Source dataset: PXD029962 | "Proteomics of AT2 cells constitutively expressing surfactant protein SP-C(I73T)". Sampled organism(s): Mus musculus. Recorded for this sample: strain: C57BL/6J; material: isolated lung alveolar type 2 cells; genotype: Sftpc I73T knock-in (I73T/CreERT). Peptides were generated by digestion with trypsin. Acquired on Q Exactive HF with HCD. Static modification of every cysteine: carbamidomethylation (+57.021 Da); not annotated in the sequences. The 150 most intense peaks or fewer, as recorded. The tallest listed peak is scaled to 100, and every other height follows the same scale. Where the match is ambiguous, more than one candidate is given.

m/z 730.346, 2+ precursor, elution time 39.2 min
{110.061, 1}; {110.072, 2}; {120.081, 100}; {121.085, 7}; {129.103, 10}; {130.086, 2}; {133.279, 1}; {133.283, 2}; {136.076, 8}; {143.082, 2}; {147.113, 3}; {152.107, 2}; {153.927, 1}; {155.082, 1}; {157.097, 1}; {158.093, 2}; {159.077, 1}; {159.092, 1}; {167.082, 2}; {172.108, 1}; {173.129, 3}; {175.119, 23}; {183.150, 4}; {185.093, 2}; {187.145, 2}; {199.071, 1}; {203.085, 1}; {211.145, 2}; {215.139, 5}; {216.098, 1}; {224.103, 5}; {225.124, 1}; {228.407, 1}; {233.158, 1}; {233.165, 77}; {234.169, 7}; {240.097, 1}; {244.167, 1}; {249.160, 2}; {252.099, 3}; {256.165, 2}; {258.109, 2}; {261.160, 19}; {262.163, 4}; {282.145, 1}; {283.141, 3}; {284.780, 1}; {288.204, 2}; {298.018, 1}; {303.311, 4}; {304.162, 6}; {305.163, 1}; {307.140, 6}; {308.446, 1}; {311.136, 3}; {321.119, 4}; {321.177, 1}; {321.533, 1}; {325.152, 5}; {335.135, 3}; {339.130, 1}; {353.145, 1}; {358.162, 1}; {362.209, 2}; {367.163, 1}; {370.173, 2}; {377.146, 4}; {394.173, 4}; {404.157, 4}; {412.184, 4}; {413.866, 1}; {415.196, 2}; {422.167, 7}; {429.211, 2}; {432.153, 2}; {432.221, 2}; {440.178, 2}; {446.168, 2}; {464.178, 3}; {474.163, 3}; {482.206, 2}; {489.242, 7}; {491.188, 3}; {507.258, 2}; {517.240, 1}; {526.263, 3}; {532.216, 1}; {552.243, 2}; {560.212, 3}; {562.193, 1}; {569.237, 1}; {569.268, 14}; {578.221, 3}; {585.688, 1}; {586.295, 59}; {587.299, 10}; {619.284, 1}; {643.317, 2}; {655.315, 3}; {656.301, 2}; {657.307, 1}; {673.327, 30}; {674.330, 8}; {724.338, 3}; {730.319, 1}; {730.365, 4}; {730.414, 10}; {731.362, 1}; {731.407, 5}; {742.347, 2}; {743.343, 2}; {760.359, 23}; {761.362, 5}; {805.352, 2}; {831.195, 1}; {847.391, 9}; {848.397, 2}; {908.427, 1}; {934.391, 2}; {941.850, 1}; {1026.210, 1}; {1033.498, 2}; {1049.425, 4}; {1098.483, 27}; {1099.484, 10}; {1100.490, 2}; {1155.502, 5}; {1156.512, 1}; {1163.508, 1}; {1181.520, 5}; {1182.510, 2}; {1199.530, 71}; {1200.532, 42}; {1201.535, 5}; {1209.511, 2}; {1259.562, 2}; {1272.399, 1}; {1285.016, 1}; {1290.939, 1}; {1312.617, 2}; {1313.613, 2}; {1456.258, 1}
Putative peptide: FLTN(-17.03)GPSSSPGQER
Conf.: 0.70
Observed mass: 1458.677 Da
Peak assignments:
120.081	F immonium
121.085	F immonium iso1
155.082	GP internal
157.097	PS-CO internal
158.093	y(1)-NH3
167.082	PS-H2O internal
175.119	y(1)
185.093	PS internal
187.145	LT-CO internal
199.071	TN(-17.03) internal
215.139	LT internal
233.165	a(2)
234.169	a(2) iso1
240.097	QE-H2O internal
252.099	N(-17.03)GP internal
258.109	QE internal
261.160	b(2)
262.163	b(2) iso1
283.141	PGQ internal
304.162	y(2)
305.163	y(2) iso1
339.130	N(-17.03)GPS internal
353.145	TN(-17.03)GP internal
362.209	b(3)
370.173	SPGQ internal
412.184	PGQE internal
415.196	y(3)-NH3
432.221	y(3)
489.242	y(4)
569.268	y(5)-NH3
586.295	y(5)
587.299	y(5) iso1
655.315	y(6)-H2O
656.301	y(6)-NH3
657.307	y(6)-NH3 iso1
673.327	y(6)
674.330	y(6) iso1
742.347	y(7)-H2O
743.343	y(7)-H2O iso1
760.359	y(7)
761.362	y(7) iso1
847.391	y(8)
848.397	y(8) iso1
1098.483	y(11)
1099.484	y(11) iso1
1100.490	y(11) iso2
1181.520	y(12)-H2O
1199.530	y(12)
1200.532	y(12) iso1
1201.535	y(12) iso2
1312.617	y(13)
1313.613	y(13) iso1